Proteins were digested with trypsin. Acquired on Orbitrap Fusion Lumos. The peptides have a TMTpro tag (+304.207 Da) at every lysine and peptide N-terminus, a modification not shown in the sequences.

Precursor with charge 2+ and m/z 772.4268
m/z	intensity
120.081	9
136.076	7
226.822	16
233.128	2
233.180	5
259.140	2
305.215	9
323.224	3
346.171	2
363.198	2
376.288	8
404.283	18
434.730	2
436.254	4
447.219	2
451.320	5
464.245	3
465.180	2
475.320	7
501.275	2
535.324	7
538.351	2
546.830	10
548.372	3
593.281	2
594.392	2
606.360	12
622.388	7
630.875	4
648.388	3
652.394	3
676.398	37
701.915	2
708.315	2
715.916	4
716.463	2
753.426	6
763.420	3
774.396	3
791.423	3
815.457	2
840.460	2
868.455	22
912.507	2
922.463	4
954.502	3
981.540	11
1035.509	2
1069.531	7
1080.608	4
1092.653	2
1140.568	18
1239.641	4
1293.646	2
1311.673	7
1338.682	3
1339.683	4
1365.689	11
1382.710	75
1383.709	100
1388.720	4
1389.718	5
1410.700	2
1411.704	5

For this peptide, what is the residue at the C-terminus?
Arginine, symbol R.

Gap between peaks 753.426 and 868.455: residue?
Gap 115.029: aspartate (D), residue mass 115.027.

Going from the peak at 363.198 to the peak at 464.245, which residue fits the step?
The observed gap, 101.047, agrees with the residue mass of threonine (T), 101.048.

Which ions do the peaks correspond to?
363.198 (y3 +STR), 464.245 (y4 +T), 676.398 (y6 +LV), 791.423 (y7 +D), 922.463 (y8 +M), 1069.531 (y9 +F), 1140.568 (y10 +A), 404.283 (b1 +V), 475.320 (b2 +A), 622.388 (b3 +F), 753.426 (b4 +M), 868.455 (b5 +D), 981.540 (b6 +L), 1080.608 (b7 +V), 259.140 (y2-NH3), 346.171 (y3-NH3), 447.219 (y4-NH3), 774.396 (y7-NH3), 376.288 (a1), 594.392 (a3), 840.460 (a5), 763.420 (precursor-H2O²⁺), 465.180 (int. AFMD), 120.081 (immonium F), 305.215 (whole tag)

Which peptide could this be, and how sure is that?
VAFMDLVTSTR, probability 99%

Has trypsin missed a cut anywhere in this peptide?
There are none.